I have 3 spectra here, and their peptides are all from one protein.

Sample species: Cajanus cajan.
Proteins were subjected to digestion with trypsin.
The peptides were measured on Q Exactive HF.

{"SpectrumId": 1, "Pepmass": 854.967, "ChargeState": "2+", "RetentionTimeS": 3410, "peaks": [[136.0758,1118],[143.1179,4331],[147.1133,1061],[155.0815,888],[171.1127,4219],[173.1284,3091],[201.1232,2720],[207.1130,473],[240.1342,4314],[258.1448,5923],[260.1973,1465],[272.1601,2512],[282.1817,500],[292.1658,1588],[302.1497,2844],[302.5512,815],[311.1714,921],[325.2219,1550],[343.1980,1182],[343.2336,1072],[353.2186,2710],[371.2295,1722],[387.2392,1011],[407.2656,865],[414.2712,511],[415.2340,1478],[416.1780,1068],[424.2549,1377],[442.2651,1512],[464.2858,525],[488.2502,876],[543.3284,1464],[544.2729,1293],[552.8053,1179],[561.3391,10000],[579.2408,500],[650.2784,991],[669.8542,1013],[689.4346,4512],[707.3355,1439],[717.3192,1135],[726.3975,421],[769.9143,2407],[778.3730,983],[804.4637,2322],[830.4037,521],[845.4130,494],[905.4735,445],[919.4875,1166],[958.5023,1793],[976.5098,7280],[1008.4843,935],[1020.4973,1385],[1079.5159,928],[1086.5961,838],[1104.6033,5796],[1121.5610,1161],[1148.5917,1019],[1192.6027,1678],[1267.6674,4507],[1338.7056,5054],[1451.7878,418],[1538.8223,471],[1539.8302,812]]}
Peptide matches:
- AVSIAYKGDDKPGFLK (secure)
Peak labels: 136.0758 imm. Y, 143.1179 a(2), 147.1133 y(1), 155.0815 internal-PG, 171.1127 b(2), 173.1284 internal-SI-CO, 201.1232 internal-SI, 240.1342 b(3)-H2O, 258.1448 b(3), 260.1973 y(2), 272.1601 internal-SIA, 292.1658 internal-YK, 302.1497 internal-PGF, 343.2336 a(4), 353.2186 b(4)-H2O, 371.2295 b(4), 407.2656 y(3), 414.2712 a(5), 415.2340 internal-PGFL, 416.1780 internal-KGDD, 424.2549 b(5)-H2O, 442.2651 b(5), 464.2858 y(4), 552.8053 y(10)++, 561.3391 y(5), 669.8542 y(12)++, 689.4346 y(6), 726.3975 y(13)++, 769.9143 y(14)++, 804.4637 y(7), 905.4735 b(9), 919.4875 y(8), 958.5023 y(9)-H2O, 976.5098 y(9), 1020.4973 b(10), 1086.5961 y(10)-H2O, 1104.6033 y(10), 1148.5917 b(11), 1267.6674 y(11), 1338.7056 y(12), 1451.7878 y(13), 1538.8223 y(14), 1539.8302 y(14) 13C

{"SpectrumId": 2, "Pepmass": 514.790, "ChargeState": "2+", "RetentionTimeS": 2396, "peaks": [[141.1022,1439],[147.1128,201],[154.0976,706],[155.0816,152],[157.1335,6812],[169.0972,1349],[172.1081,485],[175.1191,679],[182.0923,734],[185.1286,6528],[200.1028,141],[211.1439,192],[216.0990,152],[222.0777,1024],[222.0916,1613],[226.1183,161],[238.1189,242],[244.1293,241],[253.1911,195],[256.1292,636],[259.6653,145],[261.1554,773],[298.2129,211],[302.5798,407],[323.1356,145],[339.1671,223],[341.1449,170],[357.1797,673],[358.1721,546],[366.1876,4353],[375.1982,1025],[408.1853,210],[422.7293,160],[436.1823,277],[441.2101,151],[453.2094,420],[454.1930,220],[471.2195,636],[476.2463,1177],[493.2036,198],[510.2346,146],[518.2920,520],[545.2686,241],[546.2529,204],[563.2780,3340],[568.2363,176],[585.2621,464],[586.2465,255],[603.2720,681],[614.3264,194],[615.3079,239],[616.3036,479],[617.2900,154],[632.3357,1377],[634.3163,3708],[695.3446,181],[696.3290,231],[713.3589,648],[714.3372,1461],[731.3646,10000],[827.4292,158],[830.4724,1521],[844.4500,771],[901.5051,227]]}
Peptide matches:
- ALLPASTNNK (secure)
Peak labels: 141.1022 internal-PA-CO, 147.1128 y(1), 157.1335 a(2), 169.0972 internal-PA, 185.1286 b(2), 211.1439 internal-LP, 216.0990 internal-TN, 238.1189 internal-PAS-H2O, 244.1293 y(2)-NH3, 256.1292 internal-PAS, 261.1554 y(2), 298.2129 b(3), 357.1797 y(7)-H2O++, 358.1721 y(3)-NH3, 366.1876 y(7)++, 375.1982 y(3), 422.7293 y(8)++, 471.2195 internal-PASTN, 476.2463 y(4), 545.2686 y(5)-H2O, 546.2529 y(5)-NH3, 563.2780 y(5), 585.2621 internal-PASTNN, 616.3036 y(6)-H2O, 617.2900 y(6)-NH3, 634.3163 y(6), 713.3589 y(7)-H2O, 714.3372 y(7)-NH3, 731.3646 y(7), 827.4292 y(8)-NH3, 844.4500 y(8)
Probable co-eluting peptide: QAVVNTLER (2+), giving 175.1191 y(1), 200.1028 b(2), 518.2920 y(4), 632.3357 y(5), 830.4724 y(7), 901.5051 y(8)

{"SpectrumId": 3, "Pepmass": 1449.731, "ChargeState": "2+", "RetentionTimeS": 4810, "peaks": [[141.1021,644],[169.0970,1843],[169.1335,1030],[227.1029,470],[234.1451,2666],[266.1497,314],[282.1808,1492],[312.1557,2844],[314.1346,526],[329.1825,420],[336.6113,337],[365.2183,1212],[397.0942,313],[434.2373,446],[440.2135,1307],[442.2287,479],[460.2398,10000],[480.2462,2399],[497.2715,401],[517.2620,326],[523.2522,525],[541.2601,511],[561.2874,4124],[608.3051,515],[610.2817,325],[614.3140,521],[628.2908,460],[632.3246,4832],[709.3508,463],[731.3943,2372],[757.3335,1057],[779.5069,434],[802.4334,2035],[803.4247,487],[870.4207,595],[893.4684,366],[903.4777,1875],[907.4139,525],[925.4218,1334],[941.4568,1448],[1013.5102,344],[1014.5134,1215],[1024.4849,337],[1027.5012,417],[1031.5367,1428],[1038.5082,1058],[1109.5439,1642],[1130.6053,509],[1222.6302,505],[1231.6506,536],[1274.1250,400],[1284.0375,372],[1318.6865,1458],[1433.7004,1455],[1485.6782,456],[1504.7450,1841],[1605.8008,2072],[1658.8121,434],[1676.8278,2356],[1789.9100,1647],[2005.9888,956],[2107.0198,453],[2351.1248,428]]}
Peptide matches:
- ALPAPVDQTSELATADSTVQTAVATPESK (secure)
Peak labels: 141.1021 internal-PA-CO, 169.0970 internal-PA, 227.1029 internal-PE, 234.1451 y(2), 266.1497 internal-PAP, 282.1808 b(3), 312.1557 internal-PVD, 314.1346 internal-PES, 329.1825 internal-TVQ, 365.2183 internal-PAPV, 440.2135 internal-PVDQ, 442.2287 y(4)-H2O, 460.2398 y(4), 480.2462 internal-PAPVD, 541.2601 internal-PVDQT, 561.2874 y(5), 608.3051 internal-PAPVDQ, 614.3140 y(6)-H2O, 628.2908 internal-PVDQTS, 632.3246 y(6), 731.3943 y(7), 802.4334 y(8), 893.4684 b(9), 903.4777 y(9), 1014.5134 y(10)-NH3, 1031.5367 y(10), 1109.5439 b(11), 1130.6053 y(11), 1222.6302 b(12), 1231.6506 y(12), 1318.6865 y(13), 1433.7004 y(14), 1504.7450 y(15), 1605.8008 y(16), 1658.8121 y(17)-H2O, 1676.8278 y(17), 1789.9100 y(18), 2005.9888 y(20), 2107.0198 y(21)

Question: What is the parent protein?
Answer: Uncharacterized protein At4g01050 family (KK1_002305, A0A151SMS0).

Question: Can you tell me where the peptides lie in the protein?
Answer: AVSIAYKGDDKPGFLK (135-150), ALLPASTNNK (313-322), ALPAPVDQTSELATADSTVQTAVATPESK (323-351).

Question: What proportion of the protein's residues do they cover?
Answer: Together they cover 55 out of 400 residues (14%).